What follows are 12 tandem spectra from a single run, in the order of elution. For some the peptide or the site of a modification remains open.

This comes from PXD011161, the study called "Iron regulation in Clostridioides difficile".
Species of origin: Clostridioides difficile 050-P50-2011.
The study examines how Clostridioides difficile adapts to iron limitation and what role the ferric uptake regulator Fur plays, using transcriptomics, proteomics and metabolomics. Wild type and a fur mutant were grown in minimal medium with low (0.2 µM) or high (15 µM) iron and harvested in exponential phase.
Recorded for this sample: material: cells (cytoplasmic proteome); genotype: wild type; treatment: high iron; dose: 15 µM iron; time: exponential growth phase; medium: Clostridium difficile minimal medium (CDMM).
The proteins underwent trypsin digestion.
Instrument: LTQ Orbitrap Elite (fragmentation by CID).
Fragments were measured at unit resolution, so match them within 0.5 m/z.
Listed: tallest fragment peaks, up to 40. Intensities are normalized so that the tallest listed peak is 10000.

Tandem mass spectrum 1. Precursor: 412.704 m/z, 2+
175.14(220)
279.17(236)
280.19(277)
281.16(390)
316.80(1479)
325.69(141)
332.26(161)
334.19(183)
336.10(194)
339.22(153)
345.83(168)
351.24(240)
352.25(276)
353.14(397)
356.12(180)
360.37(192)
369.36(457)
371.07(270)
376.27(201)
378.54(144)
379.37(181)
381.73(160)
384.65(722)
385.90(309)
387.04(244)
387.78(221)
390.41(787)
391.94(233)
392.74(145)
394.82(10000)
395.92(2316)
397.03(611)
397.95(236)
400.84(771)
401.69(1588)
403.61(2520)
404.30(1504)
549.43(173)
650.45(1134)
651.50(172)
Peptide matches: {"SSTESVSK": "90%"}
Molecular formula: C32H57N9O16 | Explained intensity: 20% | Backbone bonds with an ion: 2 of 7 | Precursor neutral mass: 823.393 Da
Assignments: 175.14 (b2) | 316.80 (y6-H2O++) | 369.36 (y7++) | 403.61 (precursor-H2O++) | 650.45 (y6) | 651.50 (y6 isotope)

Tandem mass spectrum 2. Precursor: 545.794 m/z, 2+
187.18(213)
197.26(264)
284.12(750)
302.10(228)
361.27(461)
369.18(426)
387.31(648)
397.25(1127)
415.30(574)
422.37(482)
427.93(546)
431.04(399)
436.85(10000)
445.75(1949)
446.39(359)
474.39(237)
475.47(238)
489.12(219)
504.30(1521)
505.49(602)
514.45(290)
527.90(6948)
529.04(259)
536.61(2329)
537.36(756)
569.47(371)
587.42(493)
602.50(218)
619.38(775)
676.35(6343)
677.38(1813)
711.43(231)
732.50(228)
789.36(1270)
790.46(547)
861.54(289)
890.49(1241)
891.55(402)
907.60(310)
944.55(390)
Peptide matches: {"LSTIGDPM[Oxidation]IK": "99%"}
Molecular formula: C47H83N11O16S | Explained intensity: 71% | Backbone bonds with an ion: 6 of 9 | Precursor neutral mass: 1089.573 Da
Assignments: 284.12 (b3-H2O) | 302.10 (b3) | 387.31 (a4) | 397.25 (b4-H2O) | 415.30 (b4) | 436.85 (y8-H2O++) | 445.75 (y8++) | 504.30 (y4) | 505.49 (y4 isotope) | 536.61 (precursor-H2O++) | 569.47 (b6-H2O) | 587.42 (b6) | 619.38 (y5) | 676.35 (y6) | 677.38 (y6 isotope) | 789.36 (y7) | 790.46 (y7 isotope) | 890.49 (y8) | 891.55 (y8 isotope) | 944.55 (b9)

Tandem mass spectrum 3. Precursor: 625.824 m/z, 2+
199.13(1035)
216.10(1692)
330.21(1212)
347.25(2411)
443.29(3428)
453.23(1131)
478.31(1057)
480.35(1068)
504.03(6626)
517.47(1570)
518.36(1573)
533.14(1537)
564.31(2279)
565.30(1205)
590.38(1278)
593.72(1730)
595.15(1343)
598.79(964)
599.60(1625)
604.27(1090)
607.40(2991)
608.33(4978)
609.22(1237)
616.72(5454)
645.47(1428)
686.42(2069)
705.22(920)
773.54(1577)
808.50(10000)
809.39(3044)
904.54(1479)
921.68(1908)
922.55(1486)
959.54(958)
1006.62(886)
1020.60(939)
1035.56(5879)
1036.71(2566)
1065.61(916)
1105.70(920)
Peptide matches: {"SQNIYQAVAEK": "99%"}
Molecular formula: C54H87N15O19 | Explained intensity: 51% | Backbone bonds with an ion: 6 of 10 | Source protein: Serine protease, HrtA family (degQ, A0AAX3GZH4) | Species: Clostridioides difficile | Precursor neutral mass: 1249.633 Da
Assignments: 199.13 (b2-NH3) | 216.10 (b2) | 330.21 (b3) | 347.25 (y3) | 443.29 (b4) | 517.47 (y5) | 518.36 (y9++) | 616.72 (precursor-H2O++) | 645.47 (y6) | 808.50 (y7) | 809.39 (y7 isotope) | 904.54 (b8) | 921.68 (y8) | 1035.56 (y9) | 1036.71 (y9 isotope)

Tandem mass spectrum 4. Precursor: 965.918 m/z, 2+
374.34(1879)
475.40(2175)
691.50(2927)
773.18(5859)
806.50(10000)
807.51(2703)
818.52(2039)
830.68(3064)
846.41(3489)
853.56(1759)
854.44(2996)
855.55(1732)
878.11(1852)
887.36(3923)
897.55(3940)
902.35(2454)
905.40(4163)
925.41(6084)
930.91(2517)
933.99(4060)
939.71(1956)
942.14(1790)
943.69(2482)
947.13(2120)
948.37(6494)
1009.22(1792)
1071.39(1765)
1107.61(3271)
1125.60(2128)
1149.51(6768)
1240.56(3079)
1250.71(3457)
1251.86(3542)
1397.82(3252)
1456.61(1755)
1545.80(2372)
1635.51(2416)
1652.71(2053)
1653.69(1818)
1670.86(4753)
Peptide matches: {"SAIDM[Oxidation]M[Oxidation]TDEVDDTTINK": "99%"}
Molecular formula: C76H127N19O35S2 | Explained intensity: 58% | Backbone bonds with an ion: 13 of 16 | Precursor neutral mass: 1929.821 Da
Assignments: 374.34 (y3) | 475.40 (y4) | 691.50 (y6) | 773.18 (y13++) | 806.50 (y7) | 807.51 (y7 isotope) | 830.68 (y14++) | 878.11 (y15-H2O++) | 887.36 (y15++) | 897.55 (b8) | 905.40 (y8) | 1107.61 (b10-H2O) | 1125.60 (b10) | 1149.51 (y10) | 1240.56 (b11) | 1250.71 (y11) | 1397.82 (y12) | 1456.61 (b13) | 1652.71 (b15-H2O) | 1653.69 (b15-H2O isotope) | 1670.86 (b15)

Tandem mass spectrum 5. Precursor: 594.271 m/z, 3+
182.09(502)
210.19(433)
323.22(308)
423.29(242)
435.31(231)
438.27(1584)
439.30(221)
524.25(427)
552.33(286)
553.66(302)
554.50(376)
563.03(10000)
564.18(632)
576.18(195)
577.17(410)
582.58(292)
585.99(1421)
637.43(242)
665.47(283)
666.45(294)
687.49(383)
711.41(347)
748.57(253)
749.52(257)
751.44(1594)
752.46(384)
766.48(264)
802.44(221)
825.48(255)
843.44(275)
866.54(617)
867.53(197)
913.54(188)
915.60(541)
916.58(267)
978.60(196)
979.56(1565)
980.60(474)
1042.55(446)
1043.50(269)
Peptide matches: {"ANVANEEDINFESSNK": "90%"}
Molecular formula: C73H113N21O31 | Explained intensity: 3% | Backbone bonds with an ion: 3 of 15 | Source protein: CD00300 protein (CD00300, W0UT76) | Species: Clostridioides difficile | Precursor neutral mass: 1779.791 Da
Assignments: 435.31 (y4) | 825.48 (y7) | 843.44 (b8)

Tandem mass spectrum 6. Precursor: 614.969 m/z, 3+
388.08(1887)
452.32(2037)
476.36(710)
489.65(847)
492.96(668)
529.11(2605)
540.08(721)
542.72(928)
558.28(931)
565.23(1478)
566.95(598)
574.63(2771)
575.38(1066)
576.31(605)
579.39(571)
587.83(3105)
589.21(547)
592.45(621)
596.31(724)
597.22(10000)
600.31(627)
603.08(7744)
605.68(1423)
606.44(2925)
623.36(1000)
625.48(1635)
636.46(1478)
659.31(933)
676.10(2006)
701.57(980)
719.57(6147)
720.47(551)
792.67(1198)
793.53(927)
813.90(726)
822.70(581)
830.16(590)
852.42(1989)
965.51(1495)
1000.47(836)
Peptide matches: {"EEM[Oxidation]STTGIGEGVAIPHAK": "99%"}
Molecular formula: C77H127N21O29S | Explained intensity: 31% | Backbone bonds with an ion: 9 of 17 | Precursor neutral mass: 1841.885 Da
Assignments: 388.08 (b3-H2O) | 452.32 (y4) | 489.65 (y10++) | 529.11 (y16+++) | 565.23 (y5) | 625.48 (y13++) | 636.46 (y6) | 676.10 (y14++) | 719.57 (y15++) | 792.67 (y8)

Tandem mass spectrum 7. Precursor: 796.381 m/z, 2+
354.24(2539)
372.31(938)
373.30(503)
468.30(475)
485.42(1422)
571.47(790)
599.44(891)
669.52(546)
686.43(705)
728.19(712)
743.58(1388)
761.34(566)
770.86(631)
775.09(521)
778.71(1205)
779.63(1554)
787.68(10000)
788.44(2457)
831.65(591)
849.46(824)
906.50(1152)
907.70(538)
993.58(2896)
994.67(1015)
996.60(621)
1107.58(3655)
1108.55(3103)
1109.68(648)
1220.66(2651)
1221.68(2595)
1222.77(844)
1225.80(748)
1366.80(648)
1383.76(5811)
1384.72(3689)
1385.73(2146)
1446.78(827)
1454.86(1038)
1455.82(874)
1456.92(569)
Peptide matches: {"HAYLNSYFQTGYK": "99%"}
Molecular formula: C75H102N18O21 | Explained intensity: 77% | Backbone bonds with an ion: 10 of 12 | Precursor neutral mass: 1590.747 Da
Assignments: 354.24 (b3-H2O) | 372.31 (b3) | 468.30 (y4) | 485.42 (b4) | 571.47 (a5) | 599.44 (b5) | 669.52 (b6-NH3) | 686.43 (b6) | 728.19 (y12++) | 743.58 (y6) | 787.68 (precursor-H2O++) | 831.65 (b7-H2O) | 849.46 (b7) | 906.50 (y7) | 907.70 (y7 isotope) | 993.58 (y8) | 994.67 (y8 isotope) | 996.60 (b8) | 1107.58 (y9) | 1108.55 (y9 isotope) | 1220.66 (y10) | 1225.80 (b10) | 1366.80 (y11-NH3) | 1383.76 (y11) | 1384.72 (y11 isotope) | 1454.86 (y12) | 1455.82 (y12 isotope)

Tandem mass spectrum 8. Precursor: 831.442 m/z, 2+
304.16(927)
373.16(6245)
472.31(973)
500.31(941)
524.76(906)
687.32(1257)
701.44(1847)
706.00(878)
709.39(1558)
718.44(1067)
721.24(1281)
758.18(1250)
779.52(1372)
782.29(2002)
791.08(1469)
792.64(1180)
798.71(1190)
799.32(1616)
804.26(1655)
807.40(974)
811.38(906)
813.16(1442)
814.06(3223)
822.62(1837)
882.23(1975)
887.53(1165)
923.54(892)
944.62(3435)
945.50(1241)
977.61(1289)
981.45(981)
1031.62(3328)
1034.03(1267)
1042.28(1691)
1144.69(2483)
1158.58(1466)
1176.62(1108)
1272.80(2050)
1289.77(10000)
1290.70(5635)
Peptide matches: {"SVM[Oxidation]ALISGSVTNIPEK": "90%"}
Molecular formula: C71H124N18O25S | Explained intensity: 56% | Backbone bonds with an ion: 7 of 15 | Source protein: Flagellar M-ring protein (fliF, A0A9P3U153) | Species: Clostridioides difficile | Precursor neutral mass: 1660.869 Da
Assignments: 373.16 (y3) | 500.31 (b5-H2O) | 701.44 (y6) | 718.44 (b7) | 822.62 (precursor-H2O++) | 887.53 (y8) | 944.62 (y9) | 945.50 (y9 isotope) | 1031.62 (y10) | 1144.69 (y11) | 1158.58 (b12-H2O) | 1176.62 (b12) | 1272.80 (b13-NH3) | 1289.77 (b13) | 1290.70 (b13 isotope)

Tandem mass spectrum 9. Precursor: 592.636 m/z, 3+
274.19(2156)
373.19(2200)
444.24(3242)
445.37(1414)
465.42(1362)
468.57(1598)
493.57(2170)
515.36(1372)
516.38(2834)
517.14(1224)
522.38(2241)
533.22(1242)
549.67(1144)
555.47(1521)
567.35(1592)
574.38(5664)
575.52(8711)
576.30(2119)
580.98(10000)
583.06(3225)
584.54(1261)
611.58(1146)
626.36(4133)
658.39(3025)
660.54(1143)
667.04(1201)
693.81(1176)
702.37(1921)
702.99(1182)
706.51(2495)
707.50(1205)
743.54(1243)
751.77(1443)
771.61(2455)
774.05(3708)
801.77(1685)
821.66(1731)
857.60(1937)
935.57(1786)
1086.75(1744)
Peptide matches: {"QIVDVASQNDDFAVVR": "99%"}
Molecular formula: C76H122N22O27 | Explained intensity: 48% | Backbone bonds with an ion: 9 of 15 | Precursor neutral mass: 1774.886 Da
Assignments: 274.19 (y2) | 373.19 (y3) | 444.24 (y4) | 468.57 (y8++) | 555.47 (b5) | 574.38 (y5-NH3) | 575.52 (y10++) | 584.54 (b11-H2O++) | 611.58 (y11++) | 626.36 (b6) | 667.04 (b12++) | 702.37 (b13++) | 706.51 (y6) | 707.50 (y6 isotope) | 751.77 (b14++) | 801.77 (b15++) | 821.66 (y7) | 935.57 (y8)

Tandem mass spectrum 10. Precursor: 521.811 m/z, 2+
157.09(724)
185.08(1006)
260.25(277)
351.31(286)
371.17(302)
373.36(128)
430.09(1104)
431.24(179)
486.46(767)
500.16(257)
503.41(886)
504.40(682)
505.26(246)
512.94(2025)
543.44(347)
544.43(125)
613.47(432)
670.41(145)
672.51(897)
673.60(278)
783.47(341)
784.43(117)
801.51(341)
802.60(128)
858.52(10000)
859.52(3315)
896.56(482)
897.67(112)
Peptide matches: {"AIGEELGLLK": "99%"}
Molecular formula: C47H83N11O15 | Explained intensity: 89% | Backbone bonds with an ion: 9 of 9 | Precursor neutral mass: 1041.607 Da
Assignments: 157.09 (a2) | 185.08 (b2) | 260.25 (y2) | 371.17 (b4) | 373.36 (y3) | 430.09 (y8++) | 486.46 (y9++) | 500.16 (b5) | 512.94 (precursor-H2O++) | 543.44 (y5) | 544.43 (y5 isotope) | 613.47 (b6) | 670.41 (b7) | 672.51 (y6) | 673.60 (y6 isotope) | 801.51 (y7) | 802.60 (y7 isotope) | 858.52 (y8) | 859.52 (y8 isotope) | 896.56 (b9) | 897.67 (b9 isotope)

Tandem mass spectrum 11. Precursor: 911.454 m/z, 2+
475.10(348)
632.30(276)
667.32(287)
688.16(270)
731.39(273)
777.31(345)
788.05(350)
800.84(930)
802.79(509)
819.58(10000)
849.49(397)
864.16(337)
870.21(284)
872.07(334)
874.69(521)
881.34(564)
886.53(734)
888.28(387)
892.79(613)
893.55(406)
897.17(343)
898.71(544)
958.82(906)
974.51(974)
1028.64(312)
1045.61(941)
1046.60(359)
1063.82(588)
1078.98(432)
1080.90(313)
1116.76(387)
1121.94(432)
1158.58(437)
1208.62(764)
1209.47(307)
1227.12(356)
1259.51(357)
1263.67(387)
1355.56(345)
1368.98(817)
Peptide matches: {"LAPGDPLISYYGDGVER": "90%"}
Molecular formula: C82H124N20O27 | Explained intensity: 49% | Backbone bonds with an ion: 6 of 16 | Source protein: Oligopeptide ABC transporter permease (oppB, A0AB74R6D6) | Species: Clostridioides difficile | Precursor neutral mass: 1820.893 Da
Assignments: 632.30 (y6) | 819.58 (y15++) | 958.82 (y8) | 1028.64 (y9-NH3) | 1045.61 (y9) | 1046.60 (y9 isotope) | 1158.58 (y10) | 1368.98 (y12)

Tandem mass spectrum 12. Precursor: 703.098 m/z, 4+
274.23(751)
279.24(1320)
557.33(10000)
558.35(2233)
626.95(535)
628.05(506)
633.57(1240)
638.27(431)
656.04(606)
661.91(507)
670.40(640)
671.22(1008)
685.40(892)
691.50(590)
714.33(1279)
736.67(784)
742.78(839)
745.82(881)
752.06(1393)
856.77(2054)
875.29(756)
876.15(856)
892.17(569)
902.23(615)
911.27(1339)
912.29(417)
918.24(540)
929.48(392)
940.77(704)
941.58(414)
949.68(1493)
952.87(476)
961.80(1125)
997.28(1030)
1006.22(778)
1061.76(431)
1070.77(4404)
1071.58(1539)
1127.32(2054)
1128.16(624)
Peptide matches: {"EIPM[Oxidation]DDLVVGDIVHLSAGDM[Oxidation]IPADVR": "45%", "ELPM[Oxidation]DDLVVGDIVHLSAGDM[Oxidation]IPADVR": "45%"}
Precursor neutral mass: 2808.363 Da
Assignments (top candidate): 274.23 (y2) | 279.24 (y5++) | 557.33 (y5) | 558.35 (y5 isotope) | 670.40 (y6) | 856.77 (y24+++) | 911.27 (b17++) | 929.48 (b8) | 997.28 (b19++) | 1070.77 (b20++) | 1127.32 (b21++)